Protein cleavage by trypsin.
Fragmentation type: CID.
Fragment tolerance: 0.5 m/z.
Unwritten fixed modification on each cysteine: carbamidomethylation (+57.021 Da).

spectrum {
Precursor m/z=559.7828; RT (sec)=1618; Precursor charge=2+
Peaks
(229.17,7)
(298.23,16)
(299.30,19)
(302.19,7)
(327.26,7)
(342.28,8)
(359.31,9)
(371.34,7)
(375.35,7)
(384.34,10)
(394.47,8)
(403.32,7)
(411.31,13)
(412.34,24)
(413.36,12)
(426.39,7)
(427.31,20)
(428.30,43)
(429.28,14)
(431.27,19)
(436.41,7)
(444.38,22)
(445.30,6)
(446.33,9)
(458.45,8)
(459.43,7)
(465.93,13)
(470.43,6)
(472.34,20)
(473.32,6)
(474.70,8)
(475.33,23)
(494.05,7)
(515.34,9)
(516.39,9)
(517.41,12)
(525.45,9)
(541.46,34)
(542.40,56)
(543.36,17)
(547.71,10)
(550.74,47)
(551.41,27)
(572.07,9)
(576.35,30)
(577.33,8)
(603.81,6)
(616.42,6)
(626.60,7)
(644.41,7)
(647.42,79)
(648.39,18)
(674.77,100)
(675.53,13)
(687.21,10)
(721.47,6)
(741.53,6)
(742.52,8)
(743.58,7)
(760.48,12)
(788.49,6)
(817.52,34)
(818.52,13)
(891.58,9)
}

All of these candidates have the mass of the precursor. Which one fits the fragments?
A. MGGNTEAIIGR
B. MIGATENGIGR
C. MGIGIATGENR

C, MGIGIATGENR.

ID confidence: 99%
Fragment matches:
302.19	b(3)
359.31	b(4)
444.38	a(5)
465.93	y(9)++
472.34	b(5)
473.32	b(5) iso1
475.33	y(4)
515.34	a(6)
525.45	b(6)-H2O
550.74	parent-H2O++
576.35	y(5)
577.33	y(5) iso1
616.42	a(7)
644.41	b(7)
647.42	y(6)
648.39	y(6) iso1
760.48	y(7)
817.52	y(8)
818.52	y(8) iso1